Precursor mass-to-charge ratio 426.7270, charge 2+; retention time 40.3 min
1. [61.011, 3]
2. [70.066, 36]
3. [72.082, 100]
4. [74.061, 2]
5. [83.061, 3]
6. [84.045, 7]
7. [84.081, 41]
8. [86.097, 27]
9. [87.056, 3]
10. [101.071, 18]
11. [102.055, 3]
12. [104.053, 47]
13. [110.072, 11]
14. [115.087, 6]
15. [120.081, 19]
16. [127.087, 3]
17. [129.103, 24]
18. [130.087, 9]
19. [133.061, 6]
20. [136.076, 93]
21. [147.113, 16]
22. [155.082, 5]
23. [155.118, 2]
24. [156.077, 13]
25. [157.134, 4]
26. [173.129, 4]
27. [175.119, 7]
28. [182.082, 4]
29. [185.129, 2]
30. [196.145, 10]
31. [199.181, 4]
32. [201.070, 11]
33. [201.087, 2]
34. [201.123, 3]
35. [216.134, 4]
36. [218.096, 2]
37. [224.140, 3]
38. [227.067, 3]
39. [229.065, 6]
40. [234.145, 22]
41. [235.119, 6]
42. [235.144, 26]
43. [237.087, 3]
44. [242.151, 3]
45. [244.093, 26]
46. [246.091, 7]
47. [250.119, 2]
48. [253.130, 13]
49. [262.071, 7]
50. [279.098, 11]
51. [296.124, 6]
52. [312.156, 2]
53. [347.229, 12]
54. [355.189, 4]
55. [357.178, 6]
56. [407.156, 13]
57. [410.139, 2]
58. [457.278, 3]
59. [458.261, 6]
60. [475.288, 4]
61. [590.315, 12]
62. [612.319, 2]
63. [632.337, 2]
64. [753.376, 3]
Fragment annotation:
y1 +K 147.113
y2 +S 234.145
y3 +L 347.229
y4 +Q 475.288
y5 +D 590.315
y6 +Y 753.376
y1-H2O 129.103
y1-NH3 130.087
y2-H2O 216.134
y4-H2O 457.278
y4-NH3 458.261
a2 235.144
internal LS-CO 173.129
internal LS 201.123
internal QL 242.151
internal DQ 244.093
internal YD 279.098
internal DQL 357.178
internal YDQ 407.156
immonium V 72.082
immonium Q-NH3 84.045
immonium K-NH3 84.081
immonium L/I 86.097
immonium Q 101.071
immonium Y 136.076
Assignment: VYDQLSK
Est. probability: 99%
Mods: none
Elemental formula: C38H61N9O13
Calculated monoisotopic mass: 851.4389 Da
Error: +0.7 ppm
Share of listed intensity explained: 64%

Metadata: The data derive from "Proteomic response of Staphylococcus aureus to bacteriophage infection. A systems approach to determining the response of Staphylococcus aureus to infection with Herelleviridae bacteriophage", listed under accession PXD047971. The sample was sourced from Staphylococcus aureus. The study asks how a phage-resistant clinical Staphylococcus aureus strain of sequence type 239 responds to infection with a Herelleviridae phage. Exponential cultures were either infected with phage vB_SauM-515A1 at MOI 10 or left uninfected for 30 min, in three biological replicates, and analysed by proteomics alongside transcriptomics. The sample: strain: SA191REV (sequence type 239); material: cells; medium: LB. Peptides were produced with trypsin as the protease. Acquired on Q Exactive HF.